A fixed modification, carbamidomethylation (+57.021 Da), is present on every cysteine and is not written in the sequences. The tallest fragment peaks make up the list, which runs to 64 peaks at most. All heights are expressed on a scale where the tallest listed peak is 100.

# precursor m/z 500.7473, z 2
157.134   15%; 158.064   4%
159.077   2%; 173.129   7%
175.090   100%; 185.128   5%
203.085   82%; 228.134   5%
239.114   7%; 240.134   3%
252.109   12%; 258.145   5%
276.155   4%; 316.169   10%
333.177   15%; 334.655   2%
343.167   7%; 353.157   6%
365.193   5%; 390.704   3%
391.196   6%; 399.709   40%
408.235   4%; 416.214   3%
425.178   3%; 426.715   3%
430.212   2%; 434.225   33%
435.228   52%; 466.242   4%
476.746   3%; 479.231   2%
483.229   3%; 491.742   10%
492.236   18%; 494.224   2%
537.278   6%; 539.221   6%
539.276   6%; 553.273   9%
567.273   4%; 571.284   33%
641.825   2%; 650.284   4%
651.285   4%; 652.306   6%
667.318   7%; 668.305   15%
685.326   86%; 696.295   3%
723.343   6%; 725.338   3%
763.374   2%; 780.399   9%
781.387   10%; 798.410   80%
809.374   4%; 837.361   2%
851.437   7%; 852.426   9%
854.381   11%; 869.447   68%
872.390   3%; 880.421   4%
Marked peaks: 157.134 -> internal AI-CO | 159.077 -> internal TG | 175.090 -> a2 | 185.128 -> internal AI | 203.085 -> b2 | 228.134 -> internal IN | 239.114 -> internal HT | 252.109 -> internal NH | 258.145 -> y2-H2O | 276.155 -> y2 | 316.169 -> b3 | 333.177 -> y3 | 334.655 -> y6-NH3^2+ | 343.167 -> y6^2+ | 353.157 -> internal NHT | 365.193 -> internal INH | 390.704 -> y7-H2O^2+ | 391.196 -> y7-NH3^2+ | 399.709 -> y7^2+ | 416.214 -> y4-H2O | 425.178 -> internal HTGE | 426.715 -> y8-NH3^2+ | 430.212 -> b4 | 434.225 -> y4 | 435.228 -> y8^2+ | 466.242 -> internal INHT | 491.742 -> prec-H2O^2+ | 492.236 -> prec-NH3^2+ | 539.276 -> a5 | 553.273 -> y5-H2O | 567.273 -> b5 | 571.284 -> y5 | 667.318 -> y6-H2O | 668.305 -> y6-NH3 | 685.326 -> y6 | 725.338 -> b7 | 780.399 -> y7-H2O | 781.387 -> y7-NH3 | 798.410 -> y7 | 837.361 -> b8-NH3 | 851.437 -> y8-H2O | 852.426 -> y8-NH3 | 854.381 -> b8 | 869.447 -> y8
Peptide call: MAINHTGEK - 99%
Elemental formula: C41H69N13O14S
Calculated monoisotopic mass: 999.4808 Da
Mass error: -0.7 ppm
Cleavages seen: 8 of 8
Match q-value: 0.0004
Source protein: Serine-protein kinase ATM (ATM, Q13315)

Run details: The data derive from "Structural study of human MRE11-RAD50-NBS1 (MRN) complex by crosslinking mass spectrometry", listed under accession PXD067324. organism=Homo sapiens. Experimental condition: material: purified recombinant MRN complex with ATM and DNA; strain: Expi293F (expression host); treatment: BS3 crosslinking with 80 bp dsDNA, ATP and ATM; extract: in-gel trypsin digest. Enzyme: trypsin. Instrument | Orbitrap Exploris 480. These are deconvoluted peaks, so an ion of higher charge, the precursor included, can appear at its 1+ m/z.